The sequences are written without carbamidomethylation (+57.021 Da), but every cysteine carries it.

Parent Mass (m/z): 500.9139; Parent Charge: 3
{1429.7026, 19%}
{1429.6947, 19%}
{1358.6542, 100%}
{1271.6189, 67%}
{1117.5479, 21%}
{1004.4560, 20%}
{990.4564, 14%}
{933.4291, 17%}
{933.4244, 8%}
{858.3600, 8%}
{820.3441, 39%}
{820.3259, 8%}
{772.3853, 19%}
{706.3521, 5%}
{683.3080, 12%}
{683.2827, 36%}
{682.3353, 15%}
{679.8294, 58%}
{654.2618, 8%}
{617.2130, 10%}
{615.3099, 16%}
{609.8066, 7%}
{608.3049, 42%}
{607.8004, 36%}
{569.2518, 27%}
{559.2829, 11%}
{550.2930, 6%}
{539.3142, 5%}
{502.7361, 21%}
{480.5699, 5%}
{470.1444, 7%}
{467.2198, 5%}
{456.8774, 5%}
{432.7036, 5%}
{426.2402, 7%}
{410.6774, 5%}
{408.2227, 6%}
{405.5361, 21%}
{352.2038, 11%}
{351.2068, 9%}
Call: AASGPLALHCGDFGK
Match probability: 99%
Modified residues: only the fixed ones
Molecular formula: C65H101N19O20S
Calculated mass: 1499.7191 Da
Precursor neutral mass: 1499.720 Da
Order not fixed by the main ion series: C10-D12, F13-K15
Assigned peaks: y3 351.2068 | y7++ 410.6774 | y8++ 467.2198 | int HCGD 470.1444 | y9++ 502.7361 | b7-H2O 550.2930 | y10++ 559.2829 | y11++ 607.8004 | y11++ 13C 608.3049 | y13++ 679.8294 | y6 683.2827 | y14-H2O++ 706.3521 | y7 820.3441 | y8 933.4244 | y9 1004.4560 | y10 1117.5479 | y12 1271.6189 | y13 1358.6542 | y14 1429.6947

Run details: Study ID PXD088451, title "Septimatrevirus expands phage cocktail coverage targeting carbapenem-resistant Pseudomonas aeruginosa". The sample was digested using trypsin. The instrument used was timsTOF HT.